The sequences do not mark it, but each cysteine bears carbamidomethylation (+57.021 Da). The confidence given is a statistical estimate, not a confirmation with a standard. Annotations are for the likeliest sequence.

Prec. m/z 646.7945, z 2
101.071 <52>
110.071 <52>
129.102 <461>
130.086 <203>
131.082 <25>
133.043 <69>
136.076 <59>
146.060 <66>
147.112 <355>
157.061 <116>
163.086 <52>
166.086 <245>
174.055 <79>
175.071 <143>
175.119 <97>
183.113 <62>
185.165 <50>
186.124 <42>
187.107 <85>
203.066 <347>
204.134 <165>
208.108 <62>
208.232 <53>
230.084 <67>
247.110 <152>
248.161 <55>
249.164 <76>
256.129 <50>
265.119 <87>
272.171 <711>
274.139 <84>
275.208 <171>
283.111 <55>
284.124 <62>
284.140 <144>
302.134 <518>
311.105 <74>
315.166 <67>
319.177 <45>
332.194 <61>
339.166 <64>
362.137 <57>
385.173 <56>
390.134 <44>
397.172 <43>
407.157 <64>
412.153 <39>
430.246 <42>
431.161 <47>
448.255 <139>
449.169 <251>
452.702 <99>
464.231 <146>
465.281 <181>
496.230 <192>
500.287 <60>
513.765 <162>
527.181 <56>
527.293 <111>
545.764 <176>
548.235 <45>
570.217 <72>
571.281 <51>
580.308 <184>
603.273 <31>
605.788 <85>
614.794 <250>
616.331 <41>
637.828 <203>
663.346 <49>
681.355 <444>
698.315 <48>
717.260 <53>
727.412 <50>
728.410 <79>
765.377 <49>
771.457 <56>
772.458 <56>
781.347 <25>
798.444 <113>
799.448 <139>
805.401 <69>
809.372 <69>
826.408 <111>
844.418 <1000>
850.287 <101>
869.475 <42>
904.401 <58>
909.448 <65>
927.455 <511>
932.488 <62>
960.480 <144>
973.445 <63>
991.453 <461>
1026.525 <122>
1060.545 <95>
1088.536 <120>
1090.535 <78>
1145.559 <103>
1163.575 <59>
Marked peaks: 129.102: y1-H2O, 130.086: y1-NH3, 136.076: immonium Y, 147.112: y1, 175.071: a2, 203.066: b2, 247.110: internal VM[+15.9949], 265.119: internal YT, 274.139: a3, 275.208: y2, 283.111: internal M[+15.9949]Y-CO, 284.124: b3-H2O, 302.134: b3, 311.105: internal M[+15.9949]Y, 319.177: internal W[+3.9949]K, 362.137: internal DVM[+15.9949], 385.173: b4-CH4SO, 407.157: internal TDW[+3.9949], 412.153: internal M[+15.9949]YT, 431.161: b4-H2O, 448.255: y3-NH3, 449.169: b4, 464.231: y7-CH4SO(2+), 465.281: y3, 496.230: y7(2+), 513.765: y8-CH4SO(2+), 527.181: internal M[+15.9949]YTD, 545.764: y8(2+), 548.235: b5-CH4SO, 570.217: internal YTDW[+3.9949], 571.281: y9-CH4SO(2+), 580.308: y4, 603.273: y9(2+), 614.794: prec-CH4SO(2+), 663.346: y5-H2O, 681.355: y5, 826.408: y6-H2O, 844.418: y6, 927.455: y7-CH4SO, 973.445: y7-H2O, 991.453: y7, 1026.525: y8-CH4SO
Top hit: SDVM[+15.9949]YTDW[+3.9949]KK (good)
Elemental formula: C56H85N13O20S | Theoretical neutral mass: 1291.5755 Da | From protein: Alpha-1-acid glycoprotein 2 (ORM2, P19652) | Species: Homo sapiens | Measured neutral mass: 1291.574 Da

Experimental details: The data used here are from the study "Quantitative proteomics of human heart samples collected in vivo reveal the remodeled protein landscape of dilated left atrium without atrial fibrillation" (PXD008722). Origin (species): Homo sapiens. Recorded for this sample: material: right atrium biopsy; clinical group: mitral valve regurgitation; fraction: 11. Proteins were subjected to digestion with trypsin. Fragmentation: HCD; instrument: Q Exactive.